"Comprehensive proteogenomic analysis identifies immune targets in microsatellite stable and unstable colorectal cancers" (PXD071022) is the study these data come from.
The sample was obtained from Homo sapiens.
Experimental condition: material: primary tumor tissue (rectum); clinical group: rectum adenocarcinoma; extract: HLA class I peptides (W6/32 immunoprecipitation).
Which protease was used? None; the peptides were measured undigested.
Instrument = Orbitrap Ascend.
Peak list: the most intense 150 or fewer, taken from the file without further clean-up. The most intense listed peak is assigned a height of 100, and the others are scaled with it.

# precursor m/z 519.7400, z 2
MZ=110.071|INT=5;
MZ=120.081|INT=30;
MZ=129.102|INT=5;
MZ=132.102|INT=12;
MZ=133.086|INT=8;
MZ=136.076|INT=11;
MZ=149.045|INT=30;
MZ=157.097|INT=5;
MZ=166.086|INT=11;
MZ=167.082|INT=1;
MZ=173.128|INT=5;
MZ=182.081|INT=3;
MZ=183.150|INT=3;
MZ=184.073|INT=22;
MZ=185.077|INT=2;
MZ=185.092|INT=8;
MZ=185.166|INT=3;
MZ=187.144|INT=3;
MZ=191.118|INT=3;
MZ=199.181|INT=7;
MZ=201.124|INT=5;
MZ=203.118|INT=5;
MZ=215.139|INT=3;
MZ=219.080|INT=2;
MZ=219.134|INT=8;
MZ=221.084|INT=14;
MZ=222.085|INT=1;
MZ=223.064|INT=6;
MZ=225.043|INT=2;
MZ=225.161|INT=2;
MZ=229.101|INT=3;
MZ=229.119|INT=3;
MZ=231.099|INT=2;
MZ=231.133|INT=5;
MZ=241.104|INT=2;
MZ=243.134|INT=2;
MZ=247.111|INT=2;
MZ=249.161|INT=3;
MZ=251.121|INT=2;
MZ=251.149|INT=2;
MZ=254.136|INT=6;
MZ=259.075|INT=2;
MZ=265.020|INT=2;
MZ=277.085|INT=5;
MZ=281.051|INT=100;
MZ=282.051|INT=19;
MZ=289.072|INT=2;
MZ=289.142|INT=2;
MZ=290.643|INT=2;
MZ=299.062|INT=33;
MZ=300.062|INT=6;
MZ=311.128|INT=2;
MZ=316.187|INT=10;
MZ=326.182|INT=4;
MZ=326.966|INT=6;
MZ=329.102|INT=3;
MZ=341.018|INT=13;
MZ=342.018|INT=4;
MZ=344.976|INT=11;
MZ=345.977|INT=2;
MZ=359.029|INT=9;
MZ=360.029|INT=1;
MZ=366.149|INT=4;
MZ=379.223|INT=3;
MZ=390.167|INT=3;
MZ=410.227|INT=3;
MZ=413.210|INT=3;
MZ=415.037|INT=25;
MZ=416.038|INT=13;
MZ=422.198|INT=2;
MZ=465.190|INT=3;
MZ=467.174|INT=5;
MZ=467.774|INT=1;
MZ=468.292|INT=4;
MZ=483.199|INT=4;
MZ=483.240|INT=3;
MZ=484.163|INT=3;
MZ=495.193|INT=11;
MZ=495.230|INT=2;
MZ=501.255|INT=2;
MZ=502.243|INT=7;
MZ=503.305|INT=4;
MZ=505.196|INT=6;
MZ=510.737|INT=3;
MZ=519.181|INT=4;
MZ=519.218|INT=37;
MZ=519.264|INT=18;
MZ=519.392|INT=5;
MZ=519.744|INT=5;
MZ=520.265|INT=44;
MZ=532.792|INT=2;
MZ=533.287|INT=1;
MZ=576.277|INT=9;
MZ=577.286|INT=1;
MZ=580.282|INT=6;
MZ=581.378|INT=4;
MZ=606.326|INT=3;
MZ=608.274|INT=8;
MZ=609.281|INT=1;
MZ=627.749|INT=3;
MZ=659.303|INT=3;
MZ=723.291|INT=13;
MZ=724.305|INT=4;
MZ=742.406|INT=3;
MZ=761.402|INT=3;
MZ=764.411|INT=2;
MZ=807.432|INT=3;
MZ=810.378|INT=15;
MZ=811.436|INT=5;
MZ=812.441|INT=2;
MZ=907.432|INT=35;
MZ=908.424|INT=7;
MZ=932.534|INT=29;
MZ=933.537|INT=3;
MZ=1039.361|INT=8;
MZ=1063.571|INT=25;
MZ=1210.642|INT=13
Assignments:
imm H: 110.071
imm F: 120.081
y1: 132.102
imm Y: 136.076
b2: 229.101
y3: 326.182
y4: 413.210
precursor-H2O++: 510.737
y5: 576.277
y5 13C: 577.286
y7: 810.378
y8: 907.432
Hits:
  MPSFYSHGL 99%
Theoretical neutral mass: 1037.4641 Da
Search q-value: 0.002
Source protein: Double-stranded RNA-specific adenosine deaminase (ADAR, P55265)
Neutral mass: 1037.465 Da
Residues the ladder does not order: S3-F4, H7-G8